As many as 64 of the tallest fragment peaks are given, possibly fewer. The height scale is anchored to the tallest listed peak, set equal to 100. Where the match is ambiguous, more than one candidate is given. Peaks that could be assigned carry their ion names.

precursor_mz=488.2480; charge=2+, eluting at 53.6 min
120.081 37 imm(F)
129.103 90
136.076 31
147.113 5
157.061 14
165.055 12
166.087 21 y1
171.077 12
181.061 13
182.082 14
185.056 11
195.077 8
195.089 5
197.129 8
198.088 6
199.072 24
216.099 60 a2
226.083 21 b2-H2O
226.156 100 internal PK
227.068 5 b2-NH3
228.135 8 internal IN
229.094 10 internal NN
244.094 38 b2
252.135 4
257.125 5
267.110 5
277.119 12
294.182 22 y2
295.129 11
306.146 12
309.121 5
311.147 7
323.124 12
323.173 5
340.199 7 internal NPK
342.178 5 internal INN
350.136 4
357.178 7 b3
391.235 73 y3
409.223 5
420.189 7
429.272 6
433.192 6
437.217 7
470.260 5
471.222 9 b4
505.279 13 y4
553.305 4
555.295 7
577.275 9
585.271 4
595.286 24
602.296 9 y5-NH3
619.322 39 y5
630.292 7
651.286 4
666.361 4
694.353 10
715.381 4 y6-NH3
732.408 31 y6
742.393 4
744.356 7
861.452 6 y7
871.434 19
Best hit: NEINNPKF
Est. probability: 0.99
Error: -0.7 ppm
Backbone bonds with an ion: 7 of 7
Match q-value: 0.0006
Protein's organism: Homo sapiens
Neutral mass: 974.481 Da
Order taken from the database: none

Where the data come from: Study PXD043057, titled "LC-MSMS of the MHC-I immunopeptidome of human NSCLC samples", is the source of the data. The sample was taken from Homo sapiens. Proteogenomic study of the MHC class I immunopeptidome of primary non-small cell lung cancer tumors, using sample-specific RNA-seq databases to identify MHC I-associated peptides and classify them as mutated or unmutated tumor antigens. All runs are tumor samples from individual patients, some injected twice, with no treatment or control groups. No digest: the peptides were measured without adding a protease. The instrument in this experiment was orbitrap.